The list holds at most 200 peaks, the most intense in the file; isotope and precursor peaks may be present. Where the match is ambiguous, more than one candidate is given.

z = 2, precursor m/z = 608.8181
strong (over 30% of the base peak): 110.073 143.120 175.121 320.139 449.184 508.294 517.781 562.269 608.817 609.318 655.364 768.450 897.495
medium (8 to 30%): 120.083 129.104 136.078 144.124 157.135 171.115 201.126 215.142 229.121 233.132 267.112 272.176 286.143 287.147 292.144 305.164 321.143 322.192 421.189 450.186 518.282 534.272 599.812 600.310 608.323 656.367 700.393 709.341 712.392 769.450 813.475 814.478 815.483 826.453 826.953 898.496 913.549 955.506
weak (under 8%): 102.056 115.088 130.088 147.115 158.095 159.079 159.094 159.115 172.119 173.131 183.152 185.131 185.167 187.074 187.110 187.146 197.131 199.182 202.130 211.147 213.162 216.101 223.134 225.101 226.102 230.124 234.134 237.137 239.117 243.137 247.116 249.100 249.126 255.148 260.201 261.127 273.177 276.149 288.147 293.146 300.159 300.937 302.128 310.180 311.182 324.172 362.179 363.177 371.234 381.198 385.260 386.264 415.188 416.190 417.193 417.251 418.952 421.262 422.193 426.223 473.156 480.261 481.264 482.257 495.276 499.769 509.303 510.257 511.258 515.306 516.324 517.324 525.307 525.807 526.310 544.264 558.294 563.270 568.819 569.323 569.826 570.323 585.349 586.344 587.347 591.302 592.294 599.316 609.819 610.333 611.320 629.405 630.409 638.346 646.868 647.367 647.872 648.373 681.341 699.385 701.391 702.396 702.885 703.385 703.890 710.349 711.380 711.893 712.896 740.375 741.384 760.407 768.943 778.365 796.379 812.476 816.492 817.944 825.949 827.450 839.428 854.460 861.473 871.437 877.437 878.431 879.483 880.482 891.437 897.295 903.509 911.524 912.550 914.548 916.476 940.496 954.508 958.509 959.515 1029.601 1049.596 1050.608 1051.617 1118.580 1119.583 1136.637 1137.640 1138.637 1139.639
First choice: [-17.0265]-QAHELFSVFR (confidence 0.99)
Mods: cyclisation to pyroglutamate on the N-terminus; Molecular formula: C57H81N15O15; Bond coverage: 8 of 9; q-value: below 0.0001; Taxon: Carnobacterium divergens; Observed mass: 1215.622 Da
Marked peaks:
102.056  Imm-E
110.073  Imm-H
120.083  Imm-F
158.095  y1-NH3
159.115  internal SV-CO
175.121  y1
187.110  internal SV
215.142  internal EL-CO
239.117  internal HE-CO
243.137  internal EL
249.100  internal HE-H2O
267.112  internal HE
292.144  a3
293.146  a3 iso1
302.128  b3-H2O
305.164  y2-NH3
320.139  b3
321.143  b3 iso1
322.192  y2
421.189  a4
421.262  y3
422.193  a4 iso1
449.184  b4
450.186  b4 iso1
508.294  y4
517.781  y8++
518.282  y8++ iso1
534.272  a5
544.264  b5-H2O
562.269  b5
563.270  b5 iso1
599.812  prec-H2O++
600.310  prec-H2O++ iso1
608.817  prec++
609.318  prec++ iso1
609.819  prec++ iso2
655.364  y5
656.367  y5 iso1
681.341  a6
709.341  b6
710.349  b6 iso1
768.450  y6
769.450  y6 iso1
778.365  b7-H2O
796.379  b7
877.437  b8-H2O
879.483  y7-H2O
880.482  y7-H2O iso1
897.495  y7
898.496  y7 iso1

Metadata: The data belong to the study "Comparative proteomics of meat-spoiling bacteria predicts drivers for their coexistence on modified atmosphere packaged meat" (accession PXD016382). Experimental condition: material: bacterial cells; medium: meat simulation medium; time: exponential growth phase. Protease: trypsin. Data were collected with HCD fragmentation on Q Exactive HF-X.